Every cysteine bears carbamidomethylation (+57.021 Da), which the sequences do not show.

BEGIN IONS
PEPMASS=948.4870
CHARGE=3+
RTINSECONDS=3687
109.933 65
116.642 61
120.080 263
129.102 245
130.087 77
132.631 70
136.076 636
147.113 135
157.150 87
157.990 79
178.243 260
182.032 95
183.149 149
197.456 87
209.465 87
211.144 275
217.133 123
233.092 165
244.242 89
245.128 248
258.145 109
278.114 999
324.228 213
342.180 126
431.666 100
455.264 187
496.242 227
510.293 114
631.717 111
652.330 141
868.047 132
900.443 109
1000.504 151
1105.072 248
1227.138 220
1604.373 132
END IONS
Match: YNLPFPLIADVDKTLNETFGVYGEK (very likely, 90%)
Elemental formula: C133H199N29O40
Mass error: -1.3 ppm
Backbone bonds with an ion: 7 of 24
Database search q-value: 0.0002
Protein: thioredoxin-dependent peroxiredoxin (CTI16_01080, A0A0H5B2L5)
Taxon: Prevotella intermedia
Measured neutral mass: 2842.439 Da
Order not shown by the fragments: Y1-N2, P4-F5, P6-E17, T18-F19, G20-V21, Y22-E24
Identified fragments: [(120.080, "immonium F"), (129.102, "y1-H2O"), (130.087, "y1-NH3"), (136.076, "immonium Y"), (147.113, "y1"), (183.149, "int(LP-CO)"), (211.144, "int(LP)"), (217.133, "int(PF-CO)"), (245.128, "int(PF)"), (258.145, "y2-H2O"), (278.114, "b2"), (324.228, "int(PLI)"), (342.180, "int(PFP)"), (455.264, "int(LPFP)"), (496.242, "y4"), (510.293, "int(PLIAD)"), (652.330, "y6"), (900.443, "y8"), (1105.072, "y20++"), (1227.138, "y22++")]

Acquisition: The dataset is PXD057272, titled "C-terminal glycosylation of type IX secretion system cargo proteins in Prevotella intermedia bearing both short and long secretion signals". Sample organism: Prevotella intermedia ATCC 25611 = DSM 20706. Conditions of this sample: strain: ATCC 25611; medium: brain-heart infusion and tryptic soy broth with hemin, vitamin K and cysteine; time: 24 h growth. Digestion: trypsin. Spectrometer: Orbitrap Fusion Lumos.